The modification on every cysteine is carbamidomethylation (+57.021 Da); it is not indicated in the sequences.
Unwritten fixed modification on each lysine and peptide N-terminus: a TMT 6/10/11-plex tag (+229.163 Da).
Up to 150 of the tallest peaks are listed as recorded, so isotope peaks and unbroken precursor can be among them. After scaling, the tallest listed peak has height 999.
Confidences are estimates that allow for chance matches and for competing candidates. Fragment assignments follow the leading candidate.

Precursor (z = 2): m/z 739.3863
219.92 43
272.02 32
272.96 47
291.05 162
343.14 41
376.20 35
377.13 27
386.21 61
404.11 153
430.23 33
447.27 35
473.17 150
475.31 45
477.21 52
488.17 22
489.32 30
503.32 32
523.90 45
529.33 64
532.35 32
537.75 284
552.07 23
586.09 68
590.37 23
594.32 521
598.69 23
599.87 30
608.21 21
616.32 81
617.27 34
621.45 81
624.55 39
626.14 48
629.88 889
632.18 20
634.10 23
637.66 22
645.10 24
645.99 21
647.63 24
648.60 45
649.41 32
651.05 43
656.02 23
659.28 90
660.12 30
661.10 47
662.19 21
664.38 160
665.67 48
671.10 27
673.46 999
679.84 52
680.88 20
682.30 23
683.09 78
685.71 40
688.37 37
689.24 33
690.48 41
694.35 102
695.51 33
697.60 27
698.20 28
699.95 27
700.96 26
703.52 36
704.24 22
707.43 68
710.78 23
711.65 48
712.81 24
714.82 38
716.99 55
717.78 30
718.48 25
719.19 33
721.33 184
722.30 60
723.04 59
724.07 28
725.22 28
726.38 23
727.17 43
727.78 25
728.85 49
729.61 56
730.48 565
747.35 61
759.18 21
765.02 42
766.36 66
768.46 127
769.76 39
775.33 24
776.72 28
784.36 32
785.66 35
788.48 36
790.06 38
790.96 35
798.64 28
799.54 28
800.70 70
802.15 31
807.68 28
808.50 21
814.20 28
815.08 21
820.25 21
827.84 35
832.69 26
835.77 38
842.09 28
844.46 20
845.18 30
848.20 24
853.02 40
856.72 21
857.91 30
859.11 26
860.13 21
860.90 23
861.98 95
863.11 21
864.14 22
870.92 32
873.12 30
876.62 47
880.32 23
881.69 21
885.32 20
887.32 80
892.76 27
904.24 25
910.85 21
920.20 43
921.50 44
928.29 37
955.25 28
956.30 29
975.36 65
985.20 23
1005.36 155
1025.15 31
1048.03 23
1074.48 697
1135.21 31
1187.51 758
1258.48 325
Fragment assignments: 219.92 = y2; 291.05 = y3; 404.11 = y4; 343.14 = b1; 430.23 = b2; 616.32 = b3; 747.35 = b4; 975.36 = b6; 1074.48 = b7; 1187.51 = b8; 1258.48 = b9; 730.48 = prec-18^2
Proposed sequence: ISWMNNVIASN
Certainty: confident, 99%
Formula: C62[13C]4H105N16[15N]O19S; Precursor error: -1.2 ppm; Bonds covered: 8 of 10; Precursor neutral mass: 1476.758 Da; Termini: one end was not made by the enzyme

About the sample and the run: Sampled organism(s): Mus musculus. Conditions of this sample: material: jejunal tissue. For digestion, trypsin was used. Recorded with CID fragmentation (instrument: Orbitrap Fusion Lumos). MS2 resolution: low (0.5 m/z tolerance).